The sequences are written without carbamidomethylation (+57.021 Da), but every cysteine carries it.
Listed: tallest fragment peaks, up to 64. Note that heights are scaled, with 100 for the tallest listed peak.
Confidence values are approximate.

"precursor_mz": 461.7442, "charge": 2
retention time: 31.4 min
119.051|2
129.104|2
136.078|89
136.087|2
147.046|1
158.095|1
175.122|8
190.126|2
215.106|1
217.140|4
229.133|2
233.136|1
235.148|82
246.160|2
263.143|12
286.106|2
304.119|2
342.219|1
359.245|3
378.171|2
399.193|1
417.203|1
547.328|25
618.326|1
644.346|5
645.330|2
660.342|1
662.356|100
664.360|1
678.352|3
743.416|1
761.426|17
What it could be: unidentified
Neutral mass: 921.474 Da

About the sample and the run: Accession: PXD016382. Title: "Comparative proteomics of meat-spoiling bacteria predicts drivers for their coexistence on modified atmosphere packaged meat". Sample conditions: material: bacterial cells; medium: meat simulation medium; time: exponential growth phase. Peptides were generated by digestion with trypsin. These are HCD spectra acquired on Q Exactive HF-X.